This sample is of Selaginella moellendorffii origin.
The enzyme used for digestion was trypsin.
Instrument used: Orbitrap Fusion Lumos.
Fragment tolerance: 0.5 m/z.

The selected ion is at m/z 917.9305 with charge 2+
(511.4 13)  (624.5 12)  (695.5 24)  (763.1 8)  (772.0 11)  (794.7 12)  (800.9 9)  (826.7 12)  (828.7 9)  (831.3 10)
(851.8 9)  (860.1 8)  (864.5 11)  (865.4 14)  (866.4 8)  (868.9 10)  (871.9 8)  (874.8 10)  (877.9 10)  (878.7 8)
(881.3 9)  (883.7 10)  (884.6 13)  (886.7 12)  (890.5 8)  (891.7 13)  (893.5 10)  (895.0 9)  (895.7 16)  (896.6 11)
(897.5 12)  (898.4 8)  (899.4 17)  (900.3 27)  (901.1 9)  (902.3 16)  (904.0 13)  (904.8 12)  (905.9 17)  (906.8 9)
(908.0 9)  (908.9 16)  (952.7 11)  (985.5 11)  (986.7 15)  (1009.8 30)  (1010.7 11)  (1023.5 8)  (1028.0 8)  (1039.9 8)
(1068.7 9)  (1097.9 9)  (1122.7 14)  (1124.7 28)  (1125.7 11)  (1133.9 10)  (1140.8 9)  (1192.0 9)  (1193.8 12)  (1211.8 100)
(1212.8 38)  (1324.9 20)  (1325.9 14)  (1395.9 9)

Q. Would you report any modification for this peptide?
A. No, none to report.

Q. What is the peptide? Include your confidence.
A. YEFAISDGGTVNATDFK
Assignment confidence: 99%

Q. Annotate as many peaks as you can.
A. 1211.8: y12 | 1212.8: y12 M+1 | 1009.8: y10 | 1124.7: y11 | 695.5: y6 | 1324.9: y13 | 895.7: y8 | 1122.7: b11-H2O | 511.4: b4 | 624.5: b5 | 826.7: b7 | 794.7: y7 | 1193.8: y12-H2O | 1125.7: y11 M+1 | 896.6: y8 M+1 | 952.7: y9 | 1010.7: y10 M+1 | 883.7: b8 | 1395.9: y14 | 1140.8: b11

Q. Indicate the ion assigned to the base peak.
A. The peak at m/z 1211.8 comes from y12, that is, the last 12 residues (SDGGTVNATDFK), charge 1+.

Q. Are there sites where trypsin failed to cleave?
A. No, none.

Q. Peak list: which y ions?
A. y6, y7, y8, y9, y10, y11, y12, y13 and y14.